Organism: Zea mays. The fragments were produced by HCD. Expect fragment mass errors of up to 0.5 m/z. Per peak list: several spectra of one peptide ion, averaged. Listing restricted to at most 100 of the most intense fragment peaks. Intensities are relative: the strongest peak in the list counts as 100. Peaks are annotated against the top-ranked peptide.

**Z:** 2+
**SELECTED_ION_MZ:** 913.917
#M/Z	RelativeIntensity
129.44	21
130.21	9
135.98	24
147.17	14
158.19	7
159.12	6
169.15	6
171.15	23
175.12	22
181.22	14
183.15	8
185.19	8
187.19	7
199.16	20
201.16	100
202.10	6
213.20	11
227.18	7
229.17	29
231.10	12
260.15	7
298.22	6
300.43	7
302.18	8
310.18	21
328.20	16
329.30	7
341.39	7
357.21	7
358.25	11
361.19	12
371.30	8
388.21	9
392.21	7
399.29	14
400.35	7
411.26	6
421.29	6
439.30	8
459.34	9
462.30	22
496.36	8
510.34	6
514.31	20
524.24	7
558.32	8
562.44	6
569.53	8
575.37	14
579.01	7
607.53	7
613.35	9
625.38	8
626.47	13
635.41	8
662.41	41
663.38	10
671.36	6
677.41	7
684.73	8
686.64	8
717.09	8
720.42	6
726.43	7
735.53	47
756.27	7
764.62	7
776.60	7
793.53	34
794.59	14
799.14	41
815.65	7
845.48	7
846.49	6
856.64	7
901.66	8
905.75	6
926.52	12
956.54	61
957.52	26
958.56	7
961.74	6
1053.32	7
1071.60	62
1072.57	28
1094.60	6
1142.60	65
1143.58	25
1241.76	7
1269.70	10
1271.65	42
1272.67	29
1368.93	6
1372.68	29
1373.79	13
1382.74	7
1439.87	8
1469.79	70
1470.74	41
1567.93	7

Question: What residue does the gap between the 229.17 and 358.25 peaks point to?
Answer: The gap is 129.08, which matches glutamate (E), residue mass 129.04.

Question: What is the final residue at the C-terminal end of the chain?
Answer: The residue is arginine (R).

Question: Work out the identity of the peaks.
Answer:
- y1, 175.12
- y2, 361.19
- y3, 462.30
- y4, 575.37
- y5, 662.41
- y6, 793.53
- y7, 956.54
- y8, 1071.60
- y9, 1142.60
- y10, 1271.65
- y11, 1372.68
- y12, 1469.79
- y12^2, 735.53
- y14^2, 856.64
- b2, 229.17
- b3, 358.25
- b7, 756.27
- y1-17, 158.19
- y4-17, 558.32
- a2, 201.16
- y5 iso1, 663.38
- y6 iso1, 794.59
- y7 iso1, 957.52
- y8 iso1, 1072.57
- y9 iso1, 1143.58
- y10 iso1, 1272.67
- y11 iso1, 1373.79
- y12 iso1, 1470.74

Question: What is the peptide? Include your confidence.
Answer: DIEPTEADYMSLTWR
Confidence: confident, 99%